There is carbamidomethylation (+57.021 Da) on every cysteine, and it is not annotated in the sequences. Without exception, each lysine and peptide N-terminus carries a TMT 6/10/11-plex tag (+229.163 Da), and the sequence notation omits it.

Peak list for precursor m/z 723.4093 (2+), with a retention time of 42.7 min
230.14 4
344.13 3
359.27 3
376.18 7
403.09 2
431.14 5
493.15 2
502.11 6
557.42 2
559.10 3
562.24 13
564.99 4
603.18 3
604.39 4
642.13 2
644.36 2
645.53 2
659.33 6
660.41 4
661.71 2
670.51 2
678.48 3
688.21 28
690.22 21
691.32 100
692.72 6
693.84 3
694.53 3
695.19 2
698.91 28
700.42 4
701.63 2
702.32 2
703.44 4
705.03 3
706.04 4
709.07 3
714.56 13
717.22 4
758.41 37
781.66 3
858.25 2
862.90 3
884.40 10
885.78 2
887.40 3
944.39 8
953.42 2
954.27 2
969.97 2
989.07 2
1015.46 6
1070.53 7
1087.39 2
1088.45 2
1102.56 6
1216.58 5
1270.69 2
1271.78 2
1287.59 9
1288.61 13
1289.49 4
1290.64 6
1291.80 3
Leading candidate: NSAGEPVWK (99%)
Mods: only the fixed ones; Chemical formula: C60[13C]8H106N14[15N]2O18; Theoretical neutral mass: 1444.8080 Da; Matched intensity: 35%; Neutral mass: 1444.804 Da
What each peak is:
758.41	y4
688.21	b5
562.24	y2
714.56	prec-18^2
884.40	b7
944.39	y6
376.18	y1
1070.53	b8
1102.56	y8
1015.46	y7
502.11	b3
431.14	b2
887.40	y5
344.13	b1
559.10	b4
403.09	a2
644.36	y3-17

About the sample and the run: Sample organism: Sus scrofa domesticus. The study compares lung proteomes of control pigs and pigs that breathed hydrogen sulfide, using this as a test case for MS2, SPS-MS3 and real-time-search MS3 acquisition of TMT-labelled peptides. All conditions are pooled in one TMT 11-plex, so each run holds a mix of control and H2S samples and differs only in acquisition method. Sample conditions: material: lung tissue; tmt mix: control and hydrogen sulfide inhalation lung samples; fraction: fraction 4. enzyme=trypsin. Spectra were recorded on Orbitrap Fusion Lumos using CID fragmentation. Fragment tolerance: 0.5 m/z.